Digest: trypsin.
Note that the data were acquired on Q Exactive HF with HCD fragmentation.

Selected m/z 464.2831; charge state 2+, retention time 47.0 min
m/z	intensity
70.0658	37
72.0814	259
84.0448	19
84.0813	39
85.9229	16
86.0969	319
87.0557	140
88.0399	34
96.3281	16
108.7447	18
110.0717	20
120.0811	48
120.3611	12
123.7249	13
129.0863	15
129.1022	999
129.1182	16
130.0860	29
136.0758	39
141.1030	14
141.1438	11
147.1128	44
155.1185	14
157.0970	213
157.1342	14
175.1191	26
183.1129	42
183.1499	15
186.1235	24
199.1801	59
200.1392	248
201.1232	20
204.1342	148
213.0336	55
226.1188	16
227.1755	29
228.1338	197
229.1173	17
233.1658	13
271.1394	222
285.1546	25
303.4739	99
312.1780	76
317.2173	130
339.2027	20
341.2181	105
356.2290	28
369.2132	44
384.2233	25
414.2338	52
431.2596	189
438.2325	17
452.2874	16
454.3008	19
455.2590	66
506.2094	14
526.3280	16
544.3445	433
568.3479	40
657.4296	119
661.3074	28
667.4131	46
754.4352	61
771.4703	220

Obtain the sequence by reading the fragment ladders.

The 2+ precursor ion, m/z 464.2831, has neutral mass 926.552 Da.

We read the y series from the C-terminus, starting from water plus a proton (19.018):
y1 147.1128: +128.0950 = K
y2 204.1342: +57.0214 = G
y3 317.2173: +113.0831 = L/I
y4 431.2596: +114.0423 = N
y5 544.3445: +113.0849 = L/I
y6 657.4296: +113.0851 = L/I
y7 771.4703: +114.0407 = N
Step from the last y ion to MH+: 156.09 = a gap consistent with R, or G + V

b ions in order from the N-terminus, measured from a proton (1.007):
b? 157.0970: +156.0897 = a gap consistent with R, or G + V
b? 271.1394: +114.0424 = N
b? 384.2233: +113.0839 = L/I

These singly charged ions give only part of the sequence: {156.0897}NLLNLGK. Any L could be I.

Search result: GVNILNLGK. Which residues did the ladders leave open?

156.0897 = GV (calculated 156.090)
Its calculated mass is 926.555 Da, and the precursor gives 926.552.

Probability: 0.99
Peak annotations:
m/z 129.1022: a2
m/z 544.3445: y5
m/z 86.0969: imm L/I
m/z 72.0814: imm V
m/z 200.1392: internal-NI-28
m/z 271.1394: b3
m/z 771.4703: y7
m/z 157.0970: b2
m/z 228.1338: internal-NI
m/z 431.2596: y4
m/z 204.1342: y2
m/z 87.0557: imm N
m/z 317.2173: y3
m/z 657.4296: y6
m/z 341.2181: internal-NIL
m/z 455.2590: internal-NILN
m/z 199.1801: internal-IL-28
m/z 414.2338: y4-17
m/z 147.1128: y1
m/z 84.0813: imm K-17
m/z 130.0860: y1-17
m/z 227.1755: internal-IL
m/z 356.2290: a4
m/z 285.1546: internal-NLG
m/z 384.2233: b4
m/z 186.1235: y2-18
m/z 454.3008: internal-ILNL